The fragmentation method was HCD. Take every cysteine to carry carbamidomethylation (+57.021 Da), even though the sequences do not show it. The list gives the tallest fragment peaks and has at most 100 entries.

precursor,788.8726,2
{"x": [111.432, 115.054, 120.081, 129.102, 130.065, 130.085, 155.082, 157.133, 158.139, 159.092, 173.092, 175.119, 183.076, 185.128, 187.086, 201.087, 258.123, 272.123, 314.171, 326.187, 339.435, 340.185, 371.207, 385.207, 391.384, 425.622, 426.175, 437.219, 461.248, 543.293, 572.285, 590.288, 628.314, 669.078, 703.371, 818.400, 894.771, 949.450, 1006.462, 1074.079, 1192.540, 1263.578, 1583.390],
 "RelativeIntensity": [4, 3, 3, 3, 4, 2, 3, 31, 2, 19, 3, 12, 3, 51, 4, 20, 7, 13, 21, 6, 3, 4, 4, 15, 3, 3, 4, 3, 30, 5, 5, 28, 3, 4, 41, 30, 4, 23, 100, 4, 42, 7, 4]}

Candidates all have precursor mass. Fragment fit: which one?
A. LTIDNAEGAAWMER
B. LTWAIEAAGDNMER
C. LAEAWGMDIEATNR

C, i.e. LAEAWGMDIEATNR.

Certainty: confident, 99%
Fragment annotation: 175.119 is y1, 461.248 is y4, 590.288 is y5, 703.371 is y6, 818.400 is y7, 1006.462 is y9, 1192.540 is y10, 1263.578 is y11, 185.128 is b2, 314.171 is b3, 385.207 is b4, 628.314 is b6, 157.133 is a2, 155.082 is int. AT-18, 173.092 is int. AT, 183.076 is int. AE-18, 201.087 is int. AE, 258.123 is int. AW, 272.123 is int. AEA, 159.092 is immonium W